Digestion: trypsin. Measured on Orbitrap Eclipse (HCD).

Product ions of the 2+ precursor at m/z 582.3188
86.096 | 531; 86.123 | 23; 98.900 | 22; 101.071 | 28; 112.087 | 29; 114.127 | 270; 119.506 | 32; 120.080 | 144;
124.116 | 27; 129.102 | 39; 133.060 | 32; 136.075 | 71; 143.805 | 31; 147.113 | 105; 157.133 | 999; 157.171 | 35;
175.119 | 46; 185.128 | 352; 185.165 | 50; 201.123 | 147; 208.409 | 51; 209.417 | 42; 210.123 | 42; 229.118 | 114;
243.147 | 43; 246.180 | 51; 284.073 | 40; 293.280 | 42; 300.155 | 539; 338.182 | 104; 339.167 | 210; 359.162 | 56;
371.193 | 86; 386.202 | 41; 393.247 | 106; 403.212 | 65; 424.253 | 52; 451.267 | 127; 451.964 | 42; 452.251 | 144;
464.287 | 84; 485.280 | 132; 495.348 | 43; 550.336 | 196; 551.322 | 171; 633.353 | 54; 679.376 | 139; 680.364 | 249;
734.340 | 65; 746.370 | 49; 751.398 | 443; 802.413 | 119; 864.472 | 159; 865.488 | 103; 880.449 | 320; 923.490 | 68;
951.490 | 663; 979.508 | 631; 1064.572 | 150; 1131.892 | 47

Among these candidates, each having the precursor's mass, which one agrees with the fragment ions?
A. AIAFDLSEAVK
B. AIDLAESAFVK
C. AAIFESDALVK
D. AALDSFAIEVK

AIDLAESAFVK, candidate B. Compare the matched b and y ions: 4 for A, 11 for B, 3 for C and 3 for D.

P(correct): 0.99
Peak identities: 147.11 y1; 246.18 y2; 393.25 y3; 464.29 y4; 551.32 y5; 680.36 y6; 751.40 y7; 864.47 y8; 979.51 y9; 185.13 b2; 300.16 b3; 129.10 y1-H2O; 157.13 a2; 201.12 int(ID-CO); 229.12 int(ID); 86.10 Imm-L/I; 120.08 Imm-F